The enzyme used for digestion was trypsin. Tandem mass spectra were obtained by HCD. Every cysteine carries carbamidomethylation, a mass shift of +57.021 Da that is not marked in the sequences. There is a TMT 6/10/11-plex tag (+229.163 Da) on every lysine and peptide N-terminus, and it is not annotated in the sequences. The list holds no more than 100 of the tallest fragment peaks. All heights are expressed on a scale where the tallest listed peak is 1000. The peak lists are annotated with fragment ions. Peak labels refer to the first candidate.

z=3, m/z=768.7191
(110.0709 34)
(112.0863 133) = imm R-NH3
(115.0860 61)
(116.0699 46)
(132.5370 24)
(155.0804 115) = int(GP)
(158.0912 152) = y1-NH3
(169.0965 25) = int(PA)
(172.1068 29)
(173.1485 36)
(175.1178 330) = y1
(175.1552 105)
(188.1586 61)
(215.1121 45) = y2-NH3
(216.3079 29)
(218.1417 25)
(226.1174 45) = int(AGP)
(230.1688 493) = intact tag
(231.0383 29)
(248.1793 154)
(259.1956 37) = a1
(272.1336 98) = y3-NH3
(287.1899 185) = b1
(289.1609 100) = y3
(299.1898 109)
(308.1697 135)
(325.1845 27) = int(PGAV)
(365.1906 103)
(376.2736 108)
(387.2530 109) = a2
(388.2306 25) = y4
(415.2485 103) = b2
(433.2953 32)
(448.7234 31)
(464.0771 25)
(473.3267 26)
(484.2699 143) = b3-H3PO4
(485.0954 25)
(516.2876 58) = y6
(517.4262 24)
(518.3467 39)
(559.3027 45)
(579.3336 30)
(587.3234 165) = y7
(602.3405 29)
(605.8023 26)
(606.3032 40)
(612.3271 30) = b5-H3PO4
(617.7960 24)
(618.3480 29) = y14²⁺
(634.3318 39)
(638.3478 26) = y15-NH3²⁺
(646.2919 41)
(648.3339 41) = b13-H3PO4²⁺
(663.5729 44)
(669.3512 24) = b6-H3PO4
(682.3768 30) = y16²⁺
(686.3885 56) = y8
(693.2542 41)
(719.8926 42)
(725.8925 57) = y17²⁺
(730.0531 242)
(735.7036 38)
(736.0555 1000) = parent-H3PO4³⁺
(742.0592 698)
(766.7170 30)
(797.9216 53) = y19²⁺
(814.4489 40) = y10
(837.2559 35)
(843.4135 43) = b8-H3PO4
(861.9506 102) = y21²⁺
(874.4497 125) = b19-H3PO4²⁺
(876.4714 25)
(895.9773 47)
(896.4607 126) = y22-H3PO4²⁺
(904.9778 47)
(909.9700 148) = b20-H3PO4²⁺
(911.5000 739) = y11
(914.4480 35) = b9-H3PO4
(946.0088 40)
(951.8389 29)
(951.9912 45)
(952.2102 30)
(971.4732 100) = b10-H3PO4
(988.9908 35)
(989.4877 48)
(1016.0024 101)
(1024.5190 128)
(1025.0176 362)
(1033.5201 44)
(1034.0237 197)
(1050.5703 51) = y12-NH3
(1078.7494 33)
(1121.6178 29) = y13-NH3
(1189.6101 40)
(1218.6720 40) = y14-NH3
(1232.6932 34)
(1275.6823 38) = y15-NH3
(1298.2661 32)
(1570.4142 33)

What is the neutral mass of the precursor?
Neutral mass = 3 × (m/z − 1.00728) = 2303.135 Da.

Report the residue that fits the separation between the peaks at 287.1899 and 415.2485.
The distance between the peaks is 128.0586, which fits the residue mass of glutamine (Q), 128.0586.

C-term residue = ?
That is arginine (R).

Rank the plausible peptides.
GQS[+79.9663]GAGSSAGPARPGAVAGAVGGR [0.98]

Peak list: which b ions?
b1 and b2.

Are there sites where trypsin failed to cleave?
No site was missed.

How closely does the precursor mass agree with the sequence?
The m/z calculates to 768.7184, so the error is +0.9 ppm.